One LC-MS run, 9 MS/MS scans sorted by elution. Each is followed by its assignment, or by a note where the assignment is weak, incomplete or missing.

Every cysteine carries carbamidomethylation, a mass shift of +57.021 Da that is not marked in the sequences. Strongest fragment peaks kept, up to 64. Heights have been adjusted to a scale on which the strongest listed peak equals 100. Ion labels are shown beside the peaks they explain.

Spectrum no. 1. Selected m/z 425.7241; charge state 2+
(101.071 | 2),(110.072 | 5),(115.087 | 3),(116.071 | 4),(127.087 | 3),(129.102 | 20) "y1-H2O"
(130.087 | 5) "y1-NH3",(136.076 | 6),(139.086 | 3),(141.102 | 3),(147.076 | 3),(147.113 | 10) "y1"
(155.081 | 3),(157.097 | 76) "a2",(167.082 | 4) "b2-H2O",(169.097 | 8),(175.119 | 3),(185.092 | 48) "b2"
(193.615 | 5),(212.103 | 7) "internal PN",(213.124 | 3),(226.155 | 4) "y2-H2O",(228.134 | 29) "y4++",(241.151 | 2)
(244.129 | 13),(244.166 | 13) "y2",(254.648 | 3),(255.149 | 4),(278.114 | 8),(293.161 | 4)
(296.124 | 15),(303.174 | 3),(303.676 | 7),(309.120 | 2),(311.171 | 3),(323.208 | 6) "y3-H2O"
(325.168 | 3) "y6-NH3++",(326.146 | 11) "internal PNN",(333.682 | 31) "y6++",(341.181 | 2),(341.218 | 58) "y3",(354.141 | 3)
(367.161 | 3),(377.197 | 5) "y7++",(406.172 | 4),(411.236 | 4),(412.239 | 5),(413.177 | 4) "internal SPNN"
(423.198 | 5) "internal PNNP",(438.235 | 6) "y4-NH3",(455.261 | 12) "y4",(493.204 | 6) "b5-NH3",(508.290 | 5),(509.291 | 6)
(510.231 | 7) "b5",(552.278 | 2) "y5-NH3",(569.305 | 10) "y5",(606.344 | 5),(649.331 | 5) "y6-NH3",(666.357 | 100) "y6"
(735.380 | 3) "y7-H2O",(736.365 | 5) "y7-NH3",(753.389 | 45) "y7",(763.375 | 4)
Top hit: PSPNNPPK, probability 99%
Modifications: none

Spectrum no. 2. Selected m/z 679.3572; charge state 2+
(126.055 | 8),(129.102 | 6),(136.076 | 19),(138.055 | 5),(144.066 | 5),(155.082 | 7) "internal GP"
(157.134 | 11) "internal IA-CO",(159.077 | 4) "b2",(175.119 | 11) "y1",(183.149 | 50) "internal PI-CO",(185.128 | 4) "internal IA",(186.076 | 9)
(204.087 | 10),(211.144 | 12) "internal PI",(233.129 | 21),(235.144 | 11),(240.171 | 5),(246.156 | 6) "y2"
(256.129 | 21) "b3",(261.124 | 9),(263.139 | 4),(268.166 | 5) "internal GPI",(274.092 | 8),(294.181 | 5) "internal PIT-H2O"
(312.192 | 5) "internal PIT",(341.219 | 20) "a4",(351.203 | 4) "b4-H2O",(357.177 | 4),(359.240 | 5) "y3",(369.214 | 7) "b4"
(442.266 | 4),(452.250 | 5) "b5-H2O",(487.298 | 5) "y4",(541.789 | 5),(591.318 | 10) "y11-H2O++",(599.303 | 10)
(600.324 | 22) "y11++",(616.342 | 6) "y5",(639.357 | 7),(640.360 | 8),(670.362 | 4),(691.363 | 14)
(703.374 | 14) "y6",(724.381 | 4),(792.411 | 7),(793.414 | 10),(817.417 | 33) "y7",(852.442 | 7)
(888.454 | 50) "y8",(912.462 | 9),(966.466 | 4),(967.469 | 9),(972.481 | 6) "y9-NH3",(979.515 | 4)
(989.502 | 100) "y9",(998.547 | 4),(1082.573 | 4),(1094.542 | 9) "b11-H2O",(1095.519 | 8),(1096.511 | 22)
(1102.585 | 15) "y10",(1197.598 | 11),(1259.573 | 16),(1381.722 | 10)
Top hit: TGPITANSEQIAR, probability 99%
Modifications: none

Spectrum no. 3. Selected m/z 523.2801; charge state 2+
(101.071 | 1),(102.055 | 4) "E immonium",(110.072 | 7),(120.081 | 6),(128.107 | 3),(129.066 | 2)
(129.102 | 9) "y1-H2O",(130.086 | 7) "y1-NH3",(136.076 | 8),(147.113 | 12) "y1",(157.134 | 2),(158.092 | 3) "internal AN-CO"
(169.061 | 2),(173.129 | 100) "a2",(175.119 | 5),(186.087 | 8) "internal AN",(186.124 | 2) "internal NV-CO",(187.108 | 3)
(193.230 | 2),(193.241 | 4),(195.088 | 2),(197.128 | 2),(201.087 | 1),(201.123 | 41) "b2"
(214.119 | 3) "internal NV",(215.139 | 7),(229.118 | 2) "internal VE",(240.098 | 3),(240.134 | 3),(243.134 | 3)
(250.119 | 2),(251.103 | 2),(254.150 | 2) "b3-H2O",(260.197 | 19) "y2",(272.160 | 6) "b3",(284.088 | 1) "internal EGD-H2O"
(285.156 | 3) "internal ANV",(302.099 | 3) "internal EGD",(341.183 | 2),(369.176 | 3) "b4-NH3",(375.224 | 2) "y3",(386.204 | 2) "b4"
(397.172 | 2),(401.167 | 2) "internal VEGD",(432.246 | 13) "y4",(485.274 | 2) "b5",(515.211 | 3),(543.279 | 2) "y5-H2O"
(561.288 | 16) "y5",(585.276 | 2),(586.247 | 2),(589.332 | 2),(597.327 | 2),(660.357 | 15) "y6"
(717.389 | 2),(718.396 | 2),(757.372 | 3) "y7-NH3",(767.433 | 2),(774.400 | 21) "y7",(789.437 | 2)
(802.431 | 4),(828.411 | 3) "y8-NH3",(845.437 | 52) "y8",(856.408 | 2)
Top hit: SLANVEGDLK, probability 99%
Modifications: none

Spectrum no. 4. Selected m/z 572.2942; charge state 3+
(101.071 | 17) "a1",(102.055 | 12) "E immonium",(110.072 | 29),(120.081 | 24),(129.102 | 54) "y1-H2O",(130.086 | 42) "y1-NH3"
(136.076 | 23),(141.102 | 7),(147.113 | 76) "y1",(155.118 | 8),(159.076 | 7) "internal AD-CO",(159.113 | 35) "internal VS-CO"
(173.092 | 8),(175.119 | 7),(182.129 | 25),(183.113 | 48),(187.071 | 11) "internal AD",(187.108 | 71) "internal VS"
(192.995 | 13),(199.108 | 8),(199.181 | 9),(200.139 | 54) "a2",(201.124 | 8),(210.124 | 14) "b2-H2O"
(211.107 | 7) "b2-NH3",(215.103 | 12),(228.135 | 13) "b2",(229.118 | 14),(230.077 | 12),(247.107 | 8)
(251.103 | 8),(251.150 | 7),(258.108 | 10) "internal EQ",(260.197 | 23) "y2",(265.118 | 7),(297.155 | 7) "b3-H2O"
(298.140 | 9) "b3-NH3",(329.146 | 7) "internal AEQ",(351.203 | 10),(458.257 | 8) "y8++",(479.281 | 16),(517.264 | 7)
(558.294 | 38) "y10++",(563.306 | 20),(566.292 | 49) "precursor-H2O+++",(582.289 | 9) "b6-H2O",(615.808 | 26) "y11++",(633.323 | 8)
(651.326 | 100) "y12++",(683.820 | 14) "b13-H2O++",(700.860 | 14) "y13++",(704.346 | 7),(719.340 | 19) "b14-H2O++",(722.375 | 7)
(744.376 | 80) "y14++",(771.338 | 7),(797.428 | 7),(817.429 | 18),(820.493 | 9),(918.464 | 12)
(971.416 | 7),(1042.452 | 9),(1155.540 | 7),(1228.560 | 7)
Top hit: QVSVADAEQRGENALK, probability 99%
Modifications: none

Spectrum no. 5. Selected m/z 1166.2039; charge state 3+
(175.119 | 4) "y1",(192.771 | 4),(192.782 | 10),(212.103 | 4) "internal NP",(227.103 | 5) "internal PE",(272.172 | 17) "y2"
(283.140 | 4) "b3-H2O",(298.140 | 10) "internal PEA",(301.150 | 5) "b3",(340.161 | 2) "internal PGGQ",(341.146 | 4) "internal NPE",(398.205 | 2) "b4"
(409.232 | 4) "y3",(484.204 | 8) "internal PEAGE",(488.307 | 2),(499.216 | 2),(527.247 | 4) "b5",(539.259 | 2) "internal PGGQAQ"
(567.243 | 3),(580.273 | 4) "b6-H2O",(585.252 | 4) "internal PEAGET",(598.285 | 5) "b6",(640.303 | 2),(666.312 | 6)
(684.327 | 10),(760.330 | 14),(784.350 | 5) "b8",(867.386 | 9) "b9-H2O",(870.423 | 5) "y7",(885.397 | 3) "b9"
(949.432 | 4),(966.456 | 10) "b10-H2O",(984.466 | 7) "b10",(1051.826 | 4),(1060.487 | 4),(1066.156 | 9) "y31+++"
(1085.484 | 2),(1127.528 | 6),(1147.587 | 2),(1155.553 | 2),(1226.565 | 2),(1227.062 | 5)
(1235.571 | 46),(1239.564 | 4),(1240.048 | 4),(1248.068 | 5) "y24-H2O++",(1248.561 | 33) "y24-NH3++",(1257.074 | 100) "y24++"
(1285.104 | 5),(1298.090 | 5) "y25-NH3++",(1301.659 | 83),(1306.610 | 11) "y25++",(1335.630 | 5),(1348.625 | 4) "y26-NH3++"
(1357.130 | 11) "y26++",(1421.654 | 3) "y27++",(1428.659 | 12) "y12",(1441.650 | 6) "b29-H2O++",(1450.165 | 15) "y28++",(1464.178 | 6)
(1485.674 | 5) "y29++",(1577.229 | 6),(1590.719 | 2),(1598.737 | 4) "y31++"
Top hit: VSNPEAGETVPGGQAQTGASTESGRQ[+0.9840]EWSSTHPR, probability 45%; alternatively VSNPEAGETVPGGQ[+0.9840]AQTGASTESGRQEWSSTHPR, probability 25%; alternatively VSNPEAGETVPGGQAQ[+0.9840]TGASTESGRQEWSSTHPR, probability 25%

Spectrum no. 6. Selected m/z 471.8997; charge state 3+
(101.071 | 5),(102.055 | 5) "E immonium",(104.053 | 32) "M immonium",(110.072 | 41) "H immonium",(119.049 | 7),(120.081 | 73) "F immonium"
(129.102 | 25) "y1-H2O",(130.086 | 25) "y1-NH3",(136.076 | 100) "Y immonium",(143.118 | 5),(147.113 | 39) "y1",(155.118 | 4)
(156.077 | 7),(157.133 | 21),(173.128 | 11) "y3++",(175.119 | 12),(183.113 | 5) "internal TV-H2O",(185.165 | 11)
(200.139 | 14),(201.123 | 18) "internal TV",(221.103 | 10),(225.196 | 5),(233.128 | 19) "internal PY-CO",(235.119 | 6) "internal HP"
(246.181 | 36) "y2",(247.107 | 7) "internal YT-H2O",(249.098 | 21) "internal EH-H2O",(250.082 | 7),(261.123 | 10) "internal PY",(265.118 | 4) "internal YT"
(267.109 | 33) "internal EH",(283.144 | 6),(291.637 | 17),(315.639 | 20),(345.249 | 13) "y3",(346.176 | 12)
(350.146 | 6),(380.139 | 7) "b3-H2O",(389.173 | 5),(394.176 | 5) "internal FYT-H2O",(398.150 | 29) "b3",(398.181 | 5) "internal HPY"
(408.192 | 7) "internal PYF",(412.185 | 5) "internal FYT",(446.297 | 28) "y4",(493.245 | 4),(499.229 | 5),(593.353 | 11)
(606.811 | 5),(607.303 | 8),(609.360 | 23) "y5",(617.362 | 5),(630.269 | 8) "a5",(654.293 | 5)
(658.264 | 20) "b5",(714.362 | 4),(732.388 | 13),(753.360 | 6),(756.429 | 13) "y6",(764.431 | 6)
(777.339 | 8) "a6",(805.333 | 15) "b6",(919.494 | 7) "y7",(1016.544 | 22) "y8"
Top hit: MEHPYFYTVVK, probability 99%
Modifications: none

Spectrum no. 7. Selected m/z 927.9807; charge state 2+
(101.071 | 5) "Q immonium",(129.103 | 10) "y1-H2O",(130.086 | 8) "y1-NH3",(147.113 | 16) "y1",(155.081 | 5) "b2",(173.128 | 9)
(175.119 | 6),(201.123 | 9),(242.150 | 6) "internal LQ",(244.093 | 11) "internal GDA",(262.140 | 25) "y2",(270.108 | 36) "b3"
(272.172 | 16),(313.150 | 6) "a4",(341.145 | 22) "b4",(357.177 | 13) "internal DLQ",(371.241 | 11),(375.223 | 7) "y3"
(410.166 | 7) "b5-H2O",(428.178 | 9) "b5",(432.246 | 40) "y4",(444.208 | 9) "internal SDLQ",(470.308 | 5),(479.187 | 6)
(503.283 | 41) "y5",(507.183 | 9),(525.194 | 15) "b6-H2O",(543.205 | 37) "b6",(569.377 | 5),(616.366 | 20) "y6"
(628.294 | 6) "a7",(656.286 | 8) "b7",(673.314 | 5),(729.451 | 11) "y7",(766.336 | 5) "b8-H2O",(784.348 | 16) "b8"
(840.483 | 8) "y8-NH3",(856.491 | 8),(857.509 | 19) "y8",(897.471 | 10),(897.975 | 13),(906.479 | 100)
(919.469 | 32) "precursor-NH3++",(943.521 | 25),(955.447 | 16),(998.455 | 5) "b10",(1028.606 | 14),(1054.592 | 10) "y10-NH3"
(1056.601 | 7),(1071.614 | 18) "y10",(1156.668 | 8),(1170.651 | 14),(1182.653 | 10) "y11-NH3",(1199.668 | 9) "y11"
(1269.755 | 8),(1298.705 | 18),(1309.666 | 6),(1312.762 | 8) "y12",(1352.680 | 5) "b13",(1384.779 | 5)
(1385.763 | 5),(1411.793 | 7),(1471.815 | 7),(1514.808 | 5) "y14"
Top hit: PGDASDLQGR[+0.9840]QLLAGLDK, probability 99%
Modifications: citrullination on R10

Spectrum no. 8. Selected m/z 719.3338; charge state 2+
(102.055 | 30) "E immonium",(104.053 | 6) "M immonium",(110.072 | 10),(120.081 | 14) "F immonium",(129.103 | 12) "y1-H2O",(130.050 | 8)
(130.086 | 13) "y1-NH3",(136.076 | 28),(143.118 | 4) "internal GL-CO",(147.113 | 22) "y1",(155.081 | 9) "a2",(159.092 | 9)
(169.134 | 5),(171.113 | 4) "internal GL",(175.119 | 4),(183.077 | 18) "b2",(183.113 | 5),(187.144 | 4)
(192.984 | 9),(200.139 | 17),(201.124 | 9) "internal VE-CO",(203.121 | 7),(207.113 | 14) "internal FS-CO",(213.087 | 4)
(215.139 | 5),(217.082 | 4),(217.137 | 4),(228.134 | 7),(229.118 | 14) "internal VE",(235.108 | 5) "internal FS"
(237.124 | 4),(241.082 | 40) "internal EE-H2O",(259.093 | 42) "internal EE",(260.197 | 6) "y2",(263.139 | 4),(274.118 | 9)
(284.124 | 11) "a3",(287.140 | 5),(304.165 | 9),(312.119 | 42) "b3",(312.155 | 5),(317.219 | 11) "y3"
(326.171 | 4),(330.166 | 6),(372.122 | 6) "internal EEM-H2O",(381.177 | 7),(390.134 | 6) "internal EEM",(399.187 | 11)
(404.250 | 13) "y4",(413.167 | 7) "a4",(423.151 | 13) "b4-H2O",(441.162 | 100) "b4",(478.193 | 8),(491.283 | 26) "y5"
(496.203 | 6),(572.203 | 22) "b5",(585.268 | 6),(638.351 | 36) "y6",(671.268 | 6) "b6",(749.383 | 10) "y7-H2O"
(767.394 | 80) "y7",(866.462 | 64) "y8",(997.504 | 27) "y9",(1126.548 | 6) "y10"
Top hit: [-17.0265]-QAEEMVEFSSGLK, probability 99%
Modifications: cyclisation to pyroglutamate on the N-terminus

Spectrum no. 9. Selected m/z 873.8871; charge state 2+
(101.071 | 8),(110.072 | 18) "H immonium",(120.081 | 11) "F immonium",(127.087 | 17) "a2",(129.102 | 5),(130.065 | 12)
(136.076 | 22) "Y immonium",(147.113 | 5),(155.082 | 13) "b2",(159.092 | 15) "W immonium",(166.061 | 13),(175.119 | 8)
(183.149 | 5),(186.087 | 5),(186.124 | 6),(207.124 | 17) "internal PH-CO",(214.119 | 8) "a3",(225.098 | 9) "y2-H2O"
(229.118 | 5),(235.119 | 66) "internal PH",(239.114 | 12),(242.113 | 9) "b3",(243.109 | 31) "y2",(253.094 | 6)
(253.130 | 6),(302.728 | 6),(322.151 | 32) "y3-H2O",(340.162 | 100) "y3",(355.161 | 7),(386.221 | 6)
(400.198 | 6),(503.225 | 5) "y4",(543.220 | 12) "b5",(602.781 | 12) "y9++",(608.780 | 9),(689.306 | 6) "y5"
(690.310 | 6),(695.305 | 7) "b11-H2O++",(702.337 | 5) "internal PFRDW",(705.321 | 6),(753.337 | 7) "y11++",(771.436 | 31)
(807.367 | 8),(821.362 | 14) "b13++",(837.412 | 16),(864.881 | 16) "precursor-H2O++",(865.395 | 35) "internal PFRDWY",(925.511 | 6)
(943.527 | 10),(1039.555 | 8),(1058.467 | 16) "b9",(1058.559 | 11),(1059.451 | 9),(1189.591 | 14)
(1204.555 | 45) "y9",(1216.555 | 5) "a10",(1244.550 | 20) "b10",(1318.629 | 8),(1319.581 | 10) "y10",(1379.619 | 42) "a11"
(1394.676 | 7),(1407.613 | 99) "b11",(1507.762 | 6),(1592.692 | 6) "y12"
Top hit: GPSWDPFRDWYPHS, probability 99%
Modifications: none

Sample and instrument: This one is from Homo sapiens. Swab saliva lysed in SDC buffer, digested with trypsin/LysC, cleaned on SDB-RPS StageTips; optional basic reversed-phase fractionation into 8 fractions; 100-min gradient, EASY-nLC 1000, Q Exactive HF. Conditions of this sample: material: saliva; clinical group: healthy; fraction: 6. Fragmented using HCD.